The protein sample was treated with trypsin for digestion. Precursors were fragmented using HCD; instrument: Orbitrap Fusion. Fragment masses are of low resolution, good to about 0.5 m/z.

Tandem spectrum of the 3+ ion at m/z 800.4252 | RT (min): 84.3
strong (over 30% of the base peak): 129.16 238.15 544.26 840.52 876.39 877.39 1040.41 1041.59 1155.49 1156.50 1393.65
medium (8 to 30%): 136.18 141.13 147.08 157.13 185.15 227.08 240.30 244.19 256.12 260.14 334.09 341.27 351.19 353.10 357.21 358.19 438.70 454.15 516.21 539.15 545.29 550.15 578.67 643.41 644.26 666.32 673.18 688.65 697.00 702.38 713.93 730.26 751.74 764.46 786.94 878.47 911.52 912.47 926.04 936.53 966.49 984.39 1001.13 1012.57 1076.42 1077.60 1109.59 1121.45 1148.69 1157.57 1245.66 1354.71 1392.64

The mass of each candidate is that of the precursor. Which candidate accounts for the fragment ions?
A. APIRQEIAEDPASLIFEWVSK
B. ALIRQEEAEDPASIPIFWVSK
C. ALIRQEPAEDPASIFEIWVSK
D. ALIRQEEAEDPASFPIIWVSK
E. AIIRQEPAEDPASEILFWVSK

Candidate B. b and y ions matched: 4 for A, 15 for B, 4 for C, 11 for D and 6 for E.

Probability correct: 99%
Peak assignments: 147.08 y1, 260.14 y4++, 666.32 y5, 876.39 y7, 438.70 y7++, 1076.42 y9, 185.15 b2, 454.15 b4, 840.52 b7, 911.52 b8, 1040.41 b9, 1155.49 b10, 578.67 b10++, 129.16 y1-H2O, 1392.64 b13-H2O, 697.00 b13-H2O++, 157.13 a2, 1156.50 b10 13C